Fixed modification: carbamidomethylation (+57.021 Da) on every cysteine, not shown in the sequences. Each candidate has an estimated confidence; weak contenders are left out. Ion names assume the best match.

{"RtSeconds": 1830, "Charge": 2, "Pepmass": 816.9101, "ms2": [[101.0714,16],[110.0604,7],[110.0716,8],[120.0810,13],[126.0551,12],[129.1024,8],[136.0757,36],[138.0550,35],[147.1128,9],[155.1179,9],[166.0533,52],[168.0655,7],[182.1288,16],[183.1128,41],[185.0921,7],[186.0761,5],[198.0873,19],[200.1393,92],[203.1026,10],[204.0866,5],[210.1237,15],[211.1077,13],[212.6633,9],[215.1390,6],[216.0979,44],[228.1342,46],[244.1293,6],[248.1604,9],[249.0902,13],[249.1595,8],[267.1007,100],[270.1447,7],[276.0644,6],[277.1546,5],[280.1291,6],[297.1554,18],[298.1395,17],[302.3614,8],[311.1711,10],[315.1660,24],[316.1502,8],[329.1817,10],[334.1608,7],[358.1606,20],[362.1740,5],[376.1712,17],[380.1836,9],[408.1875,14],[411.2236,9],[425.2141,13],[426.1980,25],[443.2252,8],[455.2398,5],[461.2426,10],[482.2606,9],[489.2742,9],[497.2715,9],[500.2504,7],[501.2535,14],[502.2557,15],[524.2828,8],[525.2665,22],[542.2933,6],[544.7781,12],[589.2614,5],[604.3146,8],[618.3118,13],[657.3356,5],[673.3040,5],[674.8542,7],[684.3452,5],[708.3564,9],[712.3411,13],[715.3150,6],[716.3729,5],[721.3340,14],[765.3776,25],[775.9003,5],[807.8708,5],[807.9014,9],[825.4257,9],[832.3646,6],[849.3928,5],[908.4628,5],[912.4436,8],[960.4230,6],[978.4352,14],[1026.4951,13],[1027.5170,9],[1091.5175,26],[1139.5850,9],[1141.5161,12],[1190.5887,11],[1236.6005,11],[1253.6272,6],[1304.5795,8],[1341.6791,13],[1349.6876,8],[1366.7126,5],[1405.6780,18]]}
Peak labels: 267.10 [y2], 200.14 [a2], 166.05 [y1], 228.13 [b2], 216.10 [internal SQ], 1091.52 [y9], 426.20 [b4-NH3], 315.17 [b3], 198.09 [internal SQ-H2O], 1405.68 [y12], 297.16 [b3-H2O], 298.14 [b3-NH3], 101.07 [a1], 210.12 [b2-H2O], 721.33 [y6], 978.44 [y8], 249.09 [y2-H2O], 618.31 [b11-H2O^2], 120.08 [immonium F], 425.21 [b4-H2O], 1341.68 [y12-CH4SO], 211.11 [b2-NH3], 544.78 [b10-H2O^2], 1190.59 [y10], 1236.60 [b11-NH3], 203.10 [y2-CH4SO], 380.18 [y3], 1027.52 [y9-CH4SO], 807.90 [prec-H2O^2], 110.07 [immonium H], 524.28 [b5-H2O], 443.23 [b4], 1349.69 [b12-NH3], 674.85 [b12-H2O^2], 832.36 [y7-NH3], 215.14 [internal IT], 960.42 [y8-H2O], 542.29 [b5], 1253.63 [b11], 362.17 [y3-H2O], 657.34 [y6-CH4SO], 455.24 [internal HGFI], 1366.71 [b12], 849.39 [y7]
Assignment: QVSQVLEQHGFITM(ox) 98%
PTMs: oxidation on M14
Molecular formula: C71H113N19O23S
Theoretical neutral mass: 1631.7977 Da
Mass error: +4.8 ppm
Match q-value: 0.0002
Organism: Legionella pneumophila
Measured neutral mass: 1631.806 Da
Peptide ends: one end was not made by the enzyme

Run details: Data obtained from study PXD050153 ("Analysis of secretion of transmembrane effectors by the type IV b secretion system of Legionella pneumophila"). The biological source of the sample is Legionella pneumophila. Enzymatic digestion was performed using trypsin. The fragmentation method was HCD, and the measurements were made on Q Exactive.